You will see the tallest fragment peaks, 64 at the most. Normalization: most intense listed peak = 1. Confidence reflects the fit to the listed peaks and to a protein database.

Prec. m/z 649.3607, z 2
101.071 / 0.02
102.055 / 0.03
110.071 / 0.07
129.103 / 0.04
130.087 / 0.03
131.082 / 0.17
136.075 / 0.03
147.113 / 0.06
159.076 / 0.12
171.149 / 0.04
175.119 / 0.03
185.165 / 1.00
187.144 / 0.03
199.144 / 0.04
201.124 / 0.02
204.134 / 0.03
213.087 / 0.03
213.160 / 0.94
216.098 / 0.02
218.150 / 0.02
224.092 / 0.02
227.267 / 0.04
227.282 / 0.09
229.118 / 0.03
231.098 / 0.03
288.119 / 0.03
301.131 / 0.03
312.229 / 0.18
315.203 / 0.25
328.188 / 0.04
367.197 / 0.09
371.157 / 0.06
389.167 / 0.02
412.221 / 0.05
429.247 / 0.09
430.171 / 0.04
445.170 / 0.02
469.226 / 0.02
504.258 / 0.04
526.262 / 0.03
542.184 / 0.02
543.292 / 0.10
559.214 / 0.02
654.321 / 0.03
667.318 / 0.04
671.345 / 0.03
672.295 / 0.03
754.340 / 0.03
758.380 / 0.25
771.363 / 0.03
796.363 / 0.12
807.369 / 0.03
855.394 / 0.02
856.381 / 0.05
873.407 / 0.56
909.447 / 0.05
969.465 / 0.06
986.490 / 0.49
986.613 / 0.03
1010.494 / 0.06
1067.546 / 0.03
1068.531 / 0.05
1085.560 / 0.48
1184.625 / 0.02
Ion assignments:
147.113  y1
218.150  y2
315.203  y3
429.247  y4
543.292  y5
671.345  y6
758.380  y7
873.407  y8
986.490  y9
1085.560  y10
1184.625  y11
213.160  b2
312.229  b3
129.103  y1-H2O
130.087  y1-NH3
201.124  y2-NH3
412.221  y4-NH3
526.262  y5-NH3
654.321  y6-NH3
855.394  y8-H2O
856.381  y8-NH3
969.465  y9-NH3
1067.546  y10-H2O
1068.531  y10-NH3
185.165  a2
171.149  int(VV-CO)
199.144  int(VV)
216.098  int(SQ)
229.118  int(LD)
328.188  int(VLD)
445.170  int(DSQN)
101.071  Q immonium
Peptide call: LVVLDSQNNPAK [0.99]
Modifications: none
Formula: C56H96N16O19
Precursor error: +2.4 ppm
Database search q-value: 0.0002
Termini: one end was not made by the enzyme
Order not shown by the fragments: none

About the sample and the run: Digestion was done with trypsin. Fragmented by HCD.